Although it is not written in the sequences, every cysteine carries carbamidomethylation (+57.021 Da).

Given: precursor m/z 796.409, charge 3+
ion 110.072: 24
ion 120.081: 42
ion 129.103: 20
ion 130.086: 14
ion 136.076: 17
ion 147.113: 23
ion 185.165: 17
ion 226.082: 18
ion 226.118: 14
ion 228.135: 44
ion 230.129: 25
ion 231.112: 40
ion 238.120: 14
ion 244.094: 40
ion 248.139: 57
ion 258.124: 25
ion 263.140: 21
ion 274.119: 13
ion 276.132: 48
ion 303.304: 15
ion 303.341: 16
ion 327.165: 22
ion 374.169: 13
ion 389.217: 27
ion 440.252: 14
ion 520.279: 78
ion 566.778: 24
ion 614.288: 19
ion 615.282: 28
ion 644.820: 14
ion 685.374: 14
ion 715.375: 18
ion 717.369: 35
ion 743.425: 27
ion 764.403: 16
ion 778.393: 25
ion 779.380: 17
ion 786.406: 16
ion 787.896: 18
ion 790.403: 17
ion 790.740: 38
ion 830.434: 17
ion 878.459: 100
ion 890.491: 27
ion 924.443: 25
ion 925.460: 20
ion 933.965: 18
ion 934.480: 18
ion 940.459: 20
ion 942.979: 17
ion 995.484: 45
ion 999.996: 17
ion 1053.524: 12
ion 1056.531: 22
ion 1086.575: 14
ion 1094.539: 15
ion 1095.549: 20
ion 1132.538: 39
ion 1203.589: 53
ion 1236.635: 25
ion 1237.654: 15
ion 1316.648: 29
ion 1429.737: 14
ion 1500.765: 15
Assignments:
m/z 147.113: y1
m/z 520.279: y4
m/z 924.443: y7
m/z 995.484: y8
m/z 1132.538: y9
m/z 566.778: y9++
m/z 1203.589: y10
m/z 1316.648: y11
m/z 1429.737: y12
m/z 715.375: y12++
m/z 1500.765: y13
m/z 786.406: y14++
m/z 878.459: y16++
m/z 942.979: y17++
m/z 999.996: y18++
m/z 276.132: b2
m/z 389.217: b3
m/z 934.480: b17++
m/z 1056.531: b19++
m/z 129.103: y1-H2O
m/z 130.086: y1-NH3
m/z 933.965: y17-H2O++
m/z 258.124: b2-H2O
m/z 614.288: b5-H2O
m/z 615.282: b5-NH3
m/z 940.459: b9-H2O
m/z 1053.524: b10-H2O
m/z 1237.654: b12-H2O
m/z 787.896: b15-H2O++
m/z 925.460: b17-H2O++
m/z 248.139: a2
m/z 790.403: p-H2O+++
m/z 790.740: p-NH3+++
m/z 226.082: internal NE-H2O
m/z 228.135: internal IN
m/z 244.094: internal NE
m/z 327.165: internal PSAA
m/z 374.169: internal PFE
m/z 440.252: internal PSAAL
m/z 110.072: Imm-H
m/z 120.081: Imm-F
Suggested sequence: QFINEPSAALLAHAEQFPFEK
Reliability: 0.99
Competing matches: none close
Modified residues: none
Chemical formula: C111H163N27O32
Share of listed intensity explained: 72%
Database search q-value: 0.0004
Neutral mass: 2386.205 Da
Cleavage: one end was not made by the enzyme

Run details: enzyme=trypsin. Fragmentation was done with HCD.